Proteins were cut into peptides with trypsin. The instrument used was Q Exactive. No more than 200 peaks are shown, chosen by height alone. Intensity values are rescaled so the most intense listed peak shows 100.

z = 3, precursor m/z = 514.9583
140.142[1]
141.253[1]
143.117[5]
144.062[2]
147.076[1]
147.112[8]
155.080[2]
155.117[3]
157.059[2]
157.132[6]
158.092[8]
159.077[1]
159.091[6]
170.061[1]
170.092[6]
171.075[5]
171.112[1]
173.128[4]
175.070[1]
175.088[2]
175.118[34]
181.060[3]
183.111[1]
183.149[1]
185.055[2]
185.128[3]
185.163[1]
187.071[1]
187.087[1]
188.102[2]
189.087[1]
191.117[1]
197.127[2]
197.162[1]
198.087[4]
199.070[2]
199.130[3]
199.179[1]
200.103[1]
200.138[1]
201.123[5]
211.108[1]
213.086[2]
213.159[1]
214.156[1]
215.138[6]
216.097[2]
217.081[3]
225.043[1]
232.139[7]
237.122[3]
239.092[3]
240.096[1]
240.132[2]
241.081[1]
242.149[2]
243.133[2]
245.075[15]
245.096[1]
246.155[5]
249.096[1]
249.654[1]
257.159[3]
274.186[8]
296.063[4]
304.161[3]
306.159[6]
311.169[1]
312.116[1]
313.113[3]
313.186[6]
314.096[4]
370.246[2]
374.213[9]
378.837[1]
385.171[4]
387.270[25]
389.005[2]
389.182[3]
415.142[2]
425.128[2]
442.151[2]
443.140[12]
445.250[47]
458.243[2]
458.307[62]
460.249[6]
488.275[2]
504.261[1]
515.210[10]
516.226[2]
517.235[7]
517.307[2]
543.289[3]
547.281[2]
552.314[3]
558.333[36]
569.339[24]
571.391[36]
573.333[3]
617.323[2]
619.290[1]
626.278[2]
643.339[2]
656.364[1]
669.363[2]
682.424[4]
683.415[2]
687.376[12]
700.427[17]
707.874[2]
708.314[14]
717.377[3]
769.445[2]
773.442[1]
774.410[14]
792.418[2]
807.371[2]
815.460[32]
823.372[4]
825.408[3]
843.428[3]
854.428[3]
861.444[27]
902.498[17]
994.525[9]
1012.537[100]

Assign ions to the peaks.
158.092 y1-17, 175.118 y1, 240.132 b2-17, 246.155 y2, 249.654 b4^2, 257.159 b2, 313.186 internal-LQA, 370.246 b3, 374.213 y3, 445.250 y4, 552.314 b5-17, 558.333 y5, 569.339 b5, 669.363 y6-18, 682.424 b6, 687.376 y6, 769.445 b7, 774.410 y7, 843.428 y8-18, 861.444 y8

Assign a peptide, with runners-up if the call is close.
1. KQLQALSSELAQAR [confident]

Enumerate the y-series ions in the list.
y1, y2, y3, y4, y5, y6, y7 and y8.